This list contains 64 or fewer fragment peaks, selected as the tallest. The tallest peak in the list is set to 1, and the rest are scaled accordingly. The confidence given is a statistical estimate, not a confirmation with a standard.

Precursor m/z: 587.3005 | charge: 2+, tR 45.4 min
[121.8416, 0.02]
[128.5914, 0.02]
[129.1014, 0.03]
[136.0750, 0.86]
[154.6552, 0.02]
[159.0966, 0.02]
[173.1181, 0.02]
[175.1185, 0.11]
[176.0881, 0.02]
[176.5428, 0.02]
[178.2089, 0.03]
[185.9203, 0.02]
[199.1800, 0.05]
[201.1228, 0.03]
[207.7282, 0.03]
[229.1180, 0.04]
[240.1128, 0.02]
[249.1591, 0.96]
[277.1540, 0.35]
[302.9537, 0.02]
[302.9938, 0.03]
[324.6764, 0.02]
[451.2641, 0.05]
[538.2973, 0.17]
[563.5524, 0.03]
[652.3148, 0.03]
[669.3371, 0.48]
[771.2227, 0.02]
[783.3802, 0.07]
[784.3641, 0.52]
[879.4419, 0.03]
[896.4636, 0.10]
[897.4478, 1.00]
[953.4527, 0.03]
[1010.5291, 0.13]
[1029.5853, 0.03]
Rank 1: YLLN[+0.9840]MSYLR
Confidence: confident, 99%
Modified residues: deamidation on N4
Elemental formula: C54H84N12O15S
Share of listed intensity explained: 88%
Bonds covered: 7 of 8
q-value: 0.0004
From protein: SusC-like TonB-dependent receptor (Fjoh_4814, A5FAF5)
Protein positions: 1016-1024
Ions assigned: 136.08 = imm Y; 175.12 = y1; 201.12 = int(LN[+0.9840]-CO); 229.12 = int(LN[+0.9840]); 249.16 = a2; 277.15 = b2; 451.26 = y3; 538.30 = y4; 652.31 = y5-NH3; 669.34 = y5; 784.36 = y6; 879.44 = y7-H2O; 897.45 = y7; 1010.53 = y8

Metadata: The origin of the sample is Flavobacterium johnsoniae UW101. Experimental condition: strain: UW101; extract: SDS-PAGE gel bands, trypsin digest. Enzyme: trypsin. Mass spectrometer: Orbitrap Fusion Lumos.